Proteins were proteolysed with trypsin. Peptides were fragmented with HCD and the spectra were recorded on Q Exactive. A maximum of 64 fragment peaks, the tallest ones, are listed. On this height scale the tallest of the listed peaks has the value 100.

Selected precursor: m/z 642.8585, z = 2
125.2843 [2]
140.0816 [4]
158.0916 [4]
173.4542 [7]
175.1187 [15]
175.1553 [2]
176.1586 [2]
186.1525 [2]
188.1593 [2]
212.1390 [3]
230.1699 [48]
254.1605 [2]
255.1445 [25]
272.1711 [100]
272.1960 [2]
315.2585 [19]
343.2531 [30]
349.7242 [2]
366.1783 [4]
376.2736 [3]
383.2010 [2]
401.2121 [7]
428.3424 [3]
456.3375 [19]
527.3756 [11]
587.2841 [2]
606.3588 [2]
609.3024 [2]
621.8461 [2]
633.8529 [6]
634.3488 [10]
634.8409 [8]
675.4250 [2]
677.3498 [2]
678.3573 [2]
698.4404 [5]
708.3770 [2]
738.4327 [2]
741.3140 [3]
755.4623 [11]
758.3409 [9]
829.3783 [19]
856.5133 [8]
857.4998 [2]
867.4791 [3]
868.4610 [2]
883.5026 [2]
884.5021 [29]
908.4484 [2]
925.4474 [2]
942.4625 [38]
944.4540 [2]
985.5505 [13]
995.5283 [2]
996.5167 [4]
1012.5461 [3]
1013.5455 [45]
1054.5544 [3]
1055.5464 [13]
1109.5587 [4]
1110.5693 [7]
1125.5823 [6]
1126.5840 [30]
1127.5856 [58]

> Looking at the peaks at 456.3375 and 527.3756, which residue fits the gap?
It works out to 71.0381, which fits alanine (A) (residue mass 71.0371).

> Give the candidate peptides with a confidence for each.
1. (tmt)-ILANGGEEPR (confident, 99%)

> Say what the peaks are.
y1-NH3 158.0916, y1 175.1187, whole tag 230.1699, y2-H2O 254.1605, y2-NH3 255.1445, y2 272.1711, a1 315.2585, b1 343.2531, y3-H2O 383.2010, y3 401.2121, a2 428.3424, b2 456.3375, b3 527.3756, precursor-H2O++ 633.8529, precursor-NH3++ 634.3488, b5 698.4404, b6-NH3 738.4327, y7-NH3 741.3140, b6 755.4623, y7 758.3409, y8 829.3783, a7 856.5133, b7-NH3 867.4791, b7 884.5021, y9 942.4625, a8 985.5505, b8-H2O 995.5283, b8-NH3 996.5167, b8 1013.5455

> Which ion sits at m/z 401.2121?
The peak at m/z 401.2121 is y3: the last 3 residues (EPR), charge 1+.

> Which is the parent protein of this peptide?
Probable 2-oxoacid dependent dioxygenase (GSL-OH, Q9SKK4), residues 289 to 298 (other genes whose proteins hold it: 2).

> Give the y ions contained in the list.
y1, y2, y3, y7, y8 and y9.